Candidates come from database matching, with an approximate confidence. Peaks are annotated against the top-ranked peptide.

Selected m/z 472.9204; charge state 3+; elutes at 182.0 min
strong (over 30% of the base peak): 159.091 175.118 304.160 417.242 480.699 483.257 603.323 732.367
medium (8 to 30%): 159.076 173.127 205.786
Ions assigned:
y1	175.118
y2	304.160
y3	417.242
y4	603.323
y5	732.367
b2	159.076
b6-H2O	483.257
imm. W	159.091
Shortlist:
#1 SASALALAEWLER 99%
Modifications: none | Chemical formula: C63H101N17O20 | Calculated mass: 1415.7409 Da | Error: -1.1 ppm | Share of listed intensity explained: 79% | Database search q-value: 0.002 | Taxon: Pseudomonas aeruginosa | Neutral mass: 1415.739 Da | Specificity: one end was not made by the enzyme

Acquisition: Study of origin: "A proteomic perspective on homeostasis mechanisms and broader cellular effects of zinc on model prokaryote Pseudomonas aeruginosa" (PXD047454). Species: Pseudomonas aeruginosa PAO1. Recorded for this sample: material: cells; medium: M9 minimal medium; time: 16 h (mid-log phase). Enzymatic digestion was performed using trypsin. Instrument of acquisition: Q Exactive.